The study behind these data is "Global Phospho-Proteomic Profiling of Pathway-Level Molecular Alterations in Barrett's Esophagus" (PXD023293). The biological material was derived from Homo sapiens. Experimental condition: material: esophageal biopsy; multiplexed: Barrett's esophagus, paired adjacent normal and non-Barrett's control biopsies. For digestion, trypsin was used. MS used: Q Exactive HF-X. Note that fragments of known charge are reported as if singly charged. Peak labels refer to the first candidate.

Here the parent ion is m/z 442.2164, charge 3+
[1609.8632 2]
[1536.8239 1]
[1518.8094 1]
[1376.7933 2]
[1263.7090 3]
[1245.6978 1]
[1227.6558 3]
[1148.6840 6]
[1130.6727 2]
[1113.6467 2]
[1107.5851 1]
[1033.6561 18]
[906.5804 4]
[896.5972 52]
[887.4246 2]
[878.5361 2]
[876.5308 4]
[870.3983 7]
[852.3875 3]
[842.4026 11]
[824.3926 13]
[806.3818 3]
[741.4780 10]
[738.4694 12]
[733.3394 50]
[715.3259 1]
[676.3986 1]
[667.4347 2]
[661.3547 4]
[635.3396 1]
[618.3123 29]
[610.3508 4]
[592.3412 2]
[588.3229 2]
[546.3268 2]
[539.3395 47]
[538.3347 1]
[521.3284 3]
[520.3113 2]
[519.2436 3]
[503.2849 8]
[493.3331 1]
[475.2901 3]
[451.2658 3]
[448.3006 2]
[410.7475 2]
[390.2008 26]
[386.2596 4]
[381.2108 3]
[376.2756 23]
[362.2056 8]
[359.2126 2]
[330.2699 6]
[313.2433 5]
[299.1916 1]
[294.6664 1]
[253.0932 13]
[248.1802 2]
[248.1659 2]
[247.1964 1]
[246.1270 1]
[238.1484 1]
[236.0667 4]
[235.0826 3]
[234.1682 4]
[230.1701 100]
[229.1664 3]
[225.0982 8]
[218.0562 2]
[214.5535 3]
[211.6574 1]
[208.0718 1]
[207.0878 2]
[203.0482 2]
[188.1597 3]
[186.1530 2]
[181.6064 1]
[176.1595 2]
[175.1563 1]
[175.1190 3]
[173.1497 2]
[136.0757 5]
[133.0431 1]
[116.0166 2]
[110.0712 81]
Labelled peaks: [(175.12, "y1 +R"), (451.27, "y3 +YL"), (588.32, "y4 +H"), (294.67, "y4++"), (359.21, "b1 +[+229.1629]-E"), (519.24, "b2 +C[+57.0215]"), (110.07, "H immonium"), (133.04, "C(cam) immonium"), (136.08, "Y immonium"), (230.17, "intact tag")]
Likeliest peptide: [+229.1629]-EC[+57.0215]MSHYLR
Confidence: very likely
Could also be: nothing close
Calculated monoisotopic mass: 1323.6267 Da | Source protein: Gamma-tubulin complex component 3 (TUBGCP3, Q96CW5) | Position in protein: 655-662 | Species: Homo sapiens | Neutral mass: 1323.627 Da | Stretches of unproven order: M3-S4, Y6-L7